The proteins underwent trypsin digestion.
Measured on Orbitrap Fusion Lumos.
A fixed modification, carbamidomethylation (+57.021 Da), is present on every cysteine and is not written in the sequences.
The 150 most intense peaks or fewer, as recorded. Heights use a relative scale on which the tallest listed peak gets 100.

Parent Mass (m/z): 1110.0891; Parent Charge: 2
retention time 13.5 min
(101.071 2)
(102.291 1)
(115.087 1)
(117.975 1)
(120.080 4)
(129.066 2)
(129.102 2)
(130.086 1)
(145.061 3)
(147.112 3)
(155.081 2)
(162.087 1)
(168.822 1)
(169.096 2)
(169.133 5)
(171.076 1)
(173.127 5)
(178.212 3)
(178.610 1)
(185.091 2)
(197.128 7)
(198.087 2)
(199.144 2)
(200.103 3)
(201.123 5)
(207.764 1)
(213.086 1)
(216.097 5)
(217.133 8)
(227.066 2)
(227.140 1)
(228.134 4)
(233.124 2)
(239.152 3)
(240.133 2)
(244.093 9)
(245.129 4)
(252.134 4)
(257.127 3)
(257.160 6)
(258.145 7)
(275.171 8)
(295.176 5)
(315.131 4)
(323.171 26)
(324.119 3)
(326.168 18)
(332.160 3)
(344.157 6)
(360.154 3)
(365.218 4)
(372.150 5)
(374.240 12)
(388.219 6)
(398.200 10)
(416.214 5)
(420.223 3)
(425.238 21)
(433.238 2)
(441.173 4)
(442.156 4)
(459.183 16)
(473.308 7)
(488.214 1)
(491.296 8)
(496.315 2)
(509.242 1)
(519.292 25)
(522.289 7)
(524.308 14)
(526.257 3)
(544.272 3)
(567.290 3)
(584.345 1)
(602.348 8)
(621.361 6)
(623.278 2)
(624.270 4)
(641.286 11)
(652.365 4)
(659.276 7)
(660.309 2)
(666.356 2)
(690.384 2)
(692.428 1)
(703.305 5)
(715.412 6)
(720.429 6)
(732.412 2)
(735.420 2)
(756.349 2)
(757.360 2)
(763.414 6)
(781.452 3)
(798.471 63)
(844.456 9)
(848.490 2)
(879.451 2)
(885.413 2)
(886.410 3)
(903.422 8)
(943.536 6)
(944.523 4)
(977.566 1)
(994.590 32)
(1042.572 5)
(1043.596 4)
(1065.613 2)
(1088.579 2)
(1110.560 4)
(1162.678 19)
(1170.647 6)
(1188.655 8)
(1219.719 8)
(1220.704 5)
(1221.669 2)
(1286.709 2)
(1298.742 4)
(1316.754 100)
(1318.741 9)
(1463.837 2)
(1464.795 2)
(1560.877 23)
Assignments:
ion	m/z
y1	147.112
y2	275.171
y3	374.240
y4	473.308
y5	602.348
y7	798.471
y9	994.590
y11	1162.678
y13	1316.754
y14	1463.837
y14^2	732.412
y15	1560.877
b3	258.145
b5	416.214
b6	544.272
b8	756.349
b9	903.422
y1-18	129.102
y1-17	130.086
y2-18	257.160
y5-18	584.345
y7-17	781.452
y9-17	977.566
y13-18	1298.742
b3-18	240.133
b5-18	398.200
b6-18	526.257
b7-18	641.286
b9-18	885.413
a5	388.219
SG internal	145.061
PG internal	155.081
PA internal	169.096
PV-28 internal	169.133
LS-28 internal	173.127
DP-28 internal	185.091
PV internal	197.128
VV internal	199.144
LS internal	201.123
DP internal	213.086
QD-28 internal	216.097
PF-28 internal	217.133
VQ internal	228.134
QD internal	244.093
PF internal	245.129
PGP internal	252.134
PGPA internal	323.171
PVE internal	326.168
DPF internal	360.154
PAPV internal	365.218
PGPAP internal	420.223
VPVE internal	425.238
QDPF internal	488.214
PGPAPV internal	519.292
PVPVE internal	522.289
PVEVV internal	524.308
PFPGPA internal	567.290
PVPVEV internal	621.361
PVEVVQ internal	652.365
imm Q	101.071
imm F	120.080
Possible sequences: {"GLSGTQDPFPGPAPVPVEVVQK": "99%"}
Molecular formula: C101H159N25O31 | Theoretical neutral mass: 2218.1634 Da | Bonds covered: 14 of 21